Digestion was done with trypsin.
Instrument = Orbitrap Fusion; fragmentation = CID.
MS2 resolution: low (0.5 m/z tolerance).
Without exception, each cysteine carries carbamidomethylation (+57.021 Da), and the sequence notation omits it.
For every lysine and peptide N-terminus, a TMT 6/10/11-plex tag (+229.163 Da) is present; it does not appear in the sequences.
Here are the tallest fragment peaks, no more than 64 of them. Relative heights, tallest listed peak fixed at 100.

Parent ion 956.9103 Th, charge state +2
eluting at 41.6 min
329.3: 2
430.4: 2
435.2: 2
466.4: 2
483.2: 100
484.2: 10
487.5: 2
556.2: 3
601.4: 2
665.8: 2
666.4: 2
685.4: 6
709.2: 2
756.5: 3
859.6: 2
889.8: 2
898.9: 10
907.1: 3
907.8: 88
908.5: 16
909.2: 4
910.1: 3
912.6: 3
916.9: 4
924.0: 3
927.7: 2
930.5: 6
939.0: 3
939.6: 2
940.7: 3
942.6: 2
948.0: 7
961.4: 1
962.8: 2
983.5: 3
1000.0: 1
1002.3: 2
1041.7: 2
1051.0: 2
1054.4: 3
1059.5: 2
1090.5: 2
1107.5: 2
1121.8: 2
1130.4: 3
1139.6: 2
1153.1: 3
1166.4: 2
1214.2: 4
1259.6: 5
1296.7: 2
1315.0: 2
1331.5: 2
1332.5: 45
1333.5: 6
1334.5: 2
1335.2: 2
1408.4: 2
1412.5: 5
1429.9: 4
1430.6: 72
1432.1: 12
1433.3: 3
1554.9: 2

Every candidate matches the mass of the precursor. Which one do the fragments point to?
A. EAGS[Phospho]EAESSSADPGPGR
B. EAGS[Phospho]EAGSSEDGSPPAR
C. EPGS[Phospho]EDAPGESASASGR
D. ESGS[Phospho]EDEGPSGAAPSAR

Pick A, EAGS[Phospho]EAESSSADPGPGR.

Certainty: 99%
Fragment assignments: 483.2 [y5]; 484.2 [y5 iso1]; 556.2 [b4-H3PO4]; 685.4 [b5-H3PO4]; 907.8 [prec-H3PO4 2+]; 912.6 [y10-H2O]; 930.5 [y10]; 948.0 [prec-H2O 2+]; 983.5 [b7]; 1059.5 [b9-H3PO4]; 1130.4 [y12]; 1139.6 [b9-H2O]; 1259.6 [y13]; 1332.5 [b12-H3PO4]; 1333.5 [b12-H3PO4 iso1]; 1412.5 [b12-H2O]; 1430.6 [b12]